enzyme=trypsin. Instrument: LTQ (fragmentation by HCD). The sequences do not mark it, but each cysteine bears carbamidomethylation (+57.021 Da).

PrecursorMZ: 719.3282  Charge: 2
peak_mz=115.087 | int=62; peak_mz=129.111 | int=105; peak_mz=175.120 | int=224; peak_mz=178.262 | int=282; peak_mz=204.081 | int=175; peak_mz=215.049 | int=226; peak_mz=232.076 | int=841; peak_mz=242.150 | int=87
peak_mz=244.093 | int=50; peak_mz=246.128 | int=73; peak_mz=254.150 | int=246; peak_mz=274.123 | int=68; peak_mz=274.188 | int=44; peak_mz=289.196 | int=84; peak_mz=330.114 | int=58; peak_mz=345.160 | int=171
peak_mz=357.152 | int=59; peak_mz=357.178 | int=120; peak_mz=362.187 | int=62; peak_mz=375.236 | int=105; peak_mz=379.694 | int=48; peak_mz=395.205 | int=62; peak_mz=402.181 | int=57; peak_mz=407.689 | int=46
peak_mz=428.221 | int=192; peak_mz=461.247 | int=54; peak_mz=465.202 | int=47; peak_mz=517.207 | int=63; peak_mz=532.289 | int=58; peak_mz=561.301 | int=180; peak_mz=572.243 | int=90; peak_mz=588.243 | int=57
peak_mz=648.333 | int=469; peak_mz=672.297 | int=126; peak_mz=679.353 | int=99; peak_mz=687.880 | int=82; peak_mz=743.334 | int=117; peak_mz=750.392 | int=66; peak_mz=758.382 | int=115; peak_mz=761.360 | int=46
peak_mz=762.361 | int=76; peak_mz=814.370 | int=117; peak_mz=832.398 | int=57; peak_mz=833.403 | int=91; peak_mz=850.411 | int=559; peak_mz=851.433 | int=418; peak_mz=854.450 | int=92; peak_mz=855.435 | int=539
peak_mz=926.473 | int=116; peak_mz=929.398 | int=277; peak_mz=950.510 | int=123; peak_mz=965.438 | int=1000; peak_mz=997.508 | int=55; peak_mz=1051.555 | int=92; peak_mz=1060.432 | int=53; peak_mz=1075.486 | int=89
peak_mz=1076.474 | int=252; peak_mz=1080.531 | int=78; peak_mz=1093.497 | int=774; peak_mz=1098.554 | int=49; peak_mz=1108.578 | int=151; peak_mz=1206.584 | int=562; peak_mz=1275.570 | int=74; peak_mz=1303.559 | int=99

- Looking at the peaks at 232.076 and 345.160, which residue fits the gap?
  For a gap of 113.084, the match is leucine or isoleucine (L/I), with residue mass 113.084.

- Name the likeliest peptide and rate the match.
  ACLQDMASGETVR
Reliability: high, 99%

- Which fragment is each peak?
  y1 at 175.120; a2 at 204.081; b2 at 232.076; internal-LQ at 242.150; internal-QD at 244.093; internal-CL-CO at 246.128; internal-CL at 274.123; y2 at 274.188; b3 at 345.160; internal-LQD at 357.178; y3 at 375.236; internal-CLQ at 402.181; internal-CLQD at 517.207; y5 at 561.301; b5 at 588.243; y6 at 648.333; y8-H2O at 832.398; y8 at 850.411; y9 at 965.438; y10-H2O at 1075.486; y10-NH3 at 1076.474; y10 at 1093.497; y11 at 1206.584

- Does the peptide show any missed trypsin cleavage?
  No site was missed.